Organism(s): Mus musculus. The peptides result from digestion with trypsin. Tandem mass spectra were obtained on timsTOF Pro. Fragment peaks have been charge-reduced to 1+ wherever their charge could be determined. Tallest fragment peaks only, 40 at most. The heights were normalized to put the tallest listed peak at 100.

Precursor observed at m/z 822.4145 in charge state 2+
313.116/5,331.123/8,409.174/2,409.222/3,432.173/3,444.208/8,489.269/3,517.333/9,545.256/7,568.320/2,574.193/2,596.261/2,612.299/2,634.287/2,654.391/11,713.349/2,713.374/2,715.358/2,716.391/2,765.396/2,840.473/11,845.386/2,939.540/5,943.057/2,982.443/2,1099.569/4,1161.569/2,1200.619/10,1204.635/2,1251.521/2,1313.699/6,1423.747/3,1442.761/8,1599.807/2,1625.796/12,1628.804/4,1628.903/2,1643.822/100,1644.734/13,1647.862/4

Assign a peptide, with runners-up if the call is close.
DSQITC[Carbamidomethyl]VWHGTLVK
Probability: 99%

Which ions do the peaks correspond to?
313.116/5 b3-H2O,331.123/8 b3,409.174/2 none,409.222/3 none,432.173/3 none,444.208/8 b4,489.269/3 none,517.333/9 y5,545.256/7 b5,568.320/2 none,574.193/2 none,596.261/2 none,612.299/2 none,634.287/2 none,654.391/11 y6,713.349/2 none,713.374/2 none,715.358/2 none,716.391/2 none,765.396/2 none,840.473/11 y7,845.386/2 none,939.540/5 y8,943.057/2 none,982.443/2 none,1099.569/4 y9,1161.569/2 none,1200.619/10 y10,1204.635/2 none,1251.521/2 none,1313.699/6 y11,1423.747/3 y12-H2O,1442.761/8 none,1599.807/2 none,1625.796/12 none,1628.804/4 none,1628.903/2 none,1643.822/100 parent,1644.734/13 none,1647.862/4 none

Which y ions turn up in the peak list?
y5, y6, y7, y8, y9, y10 and y11.

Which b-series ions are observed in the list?
b3, b4 and b5.

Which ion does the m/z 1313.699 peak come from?
The annotation at m/z 1313.699 is y11, which stands for the last 11 residues (ITCVWHGTLVK), charge 1+.

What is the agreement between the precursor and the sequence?
The error is +0.4 ppm relative to the theoretical m/z of 822.4141.